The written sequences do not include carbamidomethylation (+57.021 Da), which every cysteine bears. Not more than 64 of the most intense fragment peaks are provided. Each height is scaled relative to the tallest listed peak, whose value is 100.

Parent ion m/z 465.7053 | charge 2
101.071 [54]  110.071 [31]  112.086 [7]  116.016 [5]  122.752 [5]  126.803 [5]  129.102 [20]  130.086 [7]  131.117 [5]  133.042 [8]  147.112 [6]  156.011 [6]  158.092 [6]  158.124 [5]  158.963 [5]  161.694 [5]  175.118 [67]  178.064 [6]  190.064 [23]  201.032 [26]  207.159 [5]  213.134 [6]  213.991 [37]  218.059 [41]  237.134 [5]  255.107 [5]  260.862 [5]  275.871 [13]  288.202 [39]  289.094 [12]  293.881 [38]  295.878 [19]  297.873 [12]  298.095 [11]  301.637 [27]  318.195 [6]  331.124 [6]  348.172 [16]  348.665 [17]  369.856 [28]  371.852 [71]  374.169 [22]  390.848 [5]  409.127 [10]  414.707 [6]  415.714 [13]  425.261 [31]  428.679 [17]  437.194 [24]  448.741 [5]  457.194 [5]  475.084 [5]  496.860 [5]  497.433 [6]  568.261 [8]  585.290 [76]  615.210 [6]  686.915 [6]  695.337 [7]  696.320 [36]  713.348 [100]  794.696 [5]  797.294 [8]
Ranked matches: {"GCQCHLR": "99%"}
PTMs: only the fixed ones
Chemical formula: C35H59N15O11S2
Calculated mass: 929.3960 Da
Share of listed intensity explained: 54%
Bonds covered: 6 of 6
Observed mass: 929.396 Da
Peak assignments: imm Q = 101.071, imm H = 110.071, imm R-NH3 = 112.086, imm C(cam) = 133.042, y1-NH3 = 158.092, y1 = 175.118, a2 = 190.064, b2 = 218.059, y2 = 288.202, int. CQ = 289.094, int. CH = 298.095, y5-NH3(2+) = 348.665, y3 = 425.261, y6-NH3(2+) = 428.679, y6(2+) = 437.194, prec-NH3(2+) = 457.194, y4-NH3 = 568.261, y4 = 585.290, y5-NH3 = 696.320, y5 = 713.348

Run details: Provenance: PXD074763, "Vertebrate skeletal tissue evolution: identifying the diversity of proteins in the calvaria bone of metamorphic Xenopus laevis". The sample originates from Xenopus laevis. Proteins were proteolysed with trypsin. Mass spectrometer: Q Exactive HF-X. Fragmentation method: HCD.